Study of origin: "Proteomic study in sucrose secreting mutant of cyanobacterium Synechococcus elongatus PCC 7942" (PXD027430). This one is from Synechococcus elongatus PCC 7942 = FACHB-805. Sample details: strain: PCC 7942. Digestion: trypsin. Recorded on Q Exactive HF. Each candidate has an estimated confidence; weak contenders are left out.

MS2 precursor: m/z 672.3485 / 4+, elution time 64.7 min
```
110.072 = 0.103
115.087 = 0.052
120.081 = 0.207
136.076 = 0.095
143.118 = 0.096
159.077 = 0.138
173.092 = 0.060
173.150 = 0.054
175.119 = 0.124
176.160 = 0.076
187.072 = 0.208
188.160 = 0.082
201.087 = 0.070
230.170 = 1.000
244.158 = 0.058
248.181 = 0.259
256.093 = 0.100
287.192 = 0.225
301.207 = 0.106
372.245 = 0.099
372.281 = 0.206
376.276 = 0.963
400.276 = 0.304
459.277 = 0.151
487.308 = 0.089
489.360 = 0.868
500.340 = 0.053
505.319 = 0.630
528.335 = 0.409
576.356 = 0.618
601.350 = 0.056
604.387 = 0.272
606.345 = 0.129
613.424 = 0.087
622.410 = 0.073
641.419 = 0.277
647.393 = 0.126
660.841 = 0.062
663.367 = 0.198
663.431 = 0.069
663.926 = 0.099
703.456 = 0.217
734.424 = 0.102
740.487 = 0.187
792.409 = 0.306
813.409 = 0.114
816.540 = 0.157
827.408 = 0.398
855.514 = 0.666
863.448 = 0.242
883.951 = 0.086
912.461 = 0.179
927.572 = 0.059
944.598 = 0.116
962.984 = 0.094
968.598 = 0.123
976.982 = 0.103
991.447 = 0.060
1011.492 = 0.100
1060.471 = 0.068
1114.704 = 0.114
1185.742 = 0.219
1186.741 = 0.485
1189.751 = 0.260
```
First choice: [+229.1629]-AASFGEAVSDRFGELGESAAEK[+229.1629], almost certain
Modifications: a TMT 6/10/11-plex tag on the N-terminus and a TMT 6/10/11-plex tag on K22
Chemical formula: C111[13C]8H186N28[15N]2O40
Share of listed intensity explained: 44%
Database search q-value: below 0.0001
Residues the ladder does not order: V8-R11, F12-E14
Fragment ions:
230.170 → tag ion
376.276 → y1
505.319 → y2
576.356 → y3
827.408 → b14++
792.409 → b6
863.448 → b7
120.081 → immonium F
663.367 → b5
912.461 → b16++
459.277 → b3
606.345 → b4
647.393 → y4
301.207 → b1
976.982 → b17++
734.424 → y5
1011.492 → b18-H2O++
372.245 → b2
487.308 → y2-H2O
883.951 → b15++
660.841 → b11++
244.158 → y2-H2O++
Apparently also in the isolation window: [+229.1629]-GIQLVDLK[+229.1629]/2 at m/z 672.44, with b2 400.276, y2 489.360, b3 528.335, y3 604.387, b4 641.419, y4 703.456, b5 740.487, y5 816.540, b6 855.514, y6 944.598, b7 968.598